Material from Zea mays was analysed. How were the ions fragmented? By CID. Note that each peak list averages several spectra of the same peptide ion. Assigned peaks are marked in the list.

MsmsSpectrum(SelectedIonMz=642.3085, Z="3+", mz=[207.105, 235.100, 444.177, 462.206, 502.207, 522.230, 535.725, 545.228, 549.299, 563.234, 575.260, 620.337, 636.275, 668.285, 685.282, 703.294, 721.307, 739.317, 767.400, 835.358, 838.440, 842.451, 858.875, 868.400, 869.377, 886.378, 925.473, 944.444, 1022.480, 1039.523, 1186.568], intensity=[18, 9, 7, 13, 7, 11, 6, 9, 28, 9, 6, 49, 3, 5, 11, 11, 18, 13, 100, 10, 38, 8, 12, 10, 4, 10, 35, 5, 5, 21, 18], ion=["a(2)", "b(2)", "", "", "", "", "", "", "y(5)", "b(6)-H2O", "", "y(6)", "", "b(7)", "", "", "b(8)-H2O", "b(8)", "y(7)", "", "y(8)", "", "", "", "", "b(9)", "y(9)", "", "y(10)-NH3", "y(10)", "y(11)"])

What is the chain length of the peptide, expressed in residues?
Number of residues: 19.

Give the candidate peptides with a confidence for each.
SFASSTSAFNSAFATAMVK
Estimated confidence: 99%

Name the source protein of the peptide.
Peroxidase 66 (PER66, A5H454), residues 279 to 297.

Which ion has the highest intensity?
The peak at m/z 767.400 comes from y(7), that is, the last 7 residues (FATAMVK), charge 1+.

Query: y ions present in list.
y5, y6, y7, y8, y9, y10 and y11.

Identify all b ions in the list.
b2, b7, b8 and b9.